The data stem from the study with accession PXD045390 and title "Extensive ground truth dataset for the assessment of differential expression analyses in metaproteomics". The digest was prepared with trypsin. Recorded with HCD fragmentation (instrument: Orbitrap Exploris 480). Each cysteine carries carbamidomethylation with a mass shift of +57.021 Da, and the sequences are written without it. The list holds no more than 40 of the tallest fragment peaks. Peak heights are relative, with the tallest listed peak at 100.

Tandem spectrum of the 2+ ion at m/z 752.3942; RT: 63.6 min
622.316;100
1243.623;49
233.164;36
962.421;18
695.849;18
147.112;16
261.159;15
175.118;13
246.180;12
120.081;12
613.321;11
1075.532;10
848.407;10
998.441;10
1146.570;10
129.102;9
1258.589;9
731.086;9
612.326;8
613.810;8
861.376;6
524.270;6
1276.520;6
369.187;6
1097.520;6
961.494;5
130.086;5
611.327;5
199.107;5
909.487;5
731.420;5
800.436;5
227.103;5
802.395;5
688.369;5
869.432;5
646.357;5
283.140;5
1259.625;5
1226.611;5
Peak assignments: y11++ 622.316; y11 1243.623; a2 233.164; y12++ 695.849; y1 147.112; b2 261.159; y2 246.180; imm F 120.081; y9 1075.532; y7 848.407; y10 1146.570; y1-H2O 129.102; y8 961.494; y1-NH3 130.086; int PAN 283.140
Likeliest peptide: IFPANLSDRDEVK - secure
PTMs: none
Formula: C66H106N18O22
Calculated monoisotopic mass: 1502.7729 Da
Precursor mass error: +0.6 ppm
Cleavages seen: 8 of 12
Residues whose order the peaks leave open: S7-E11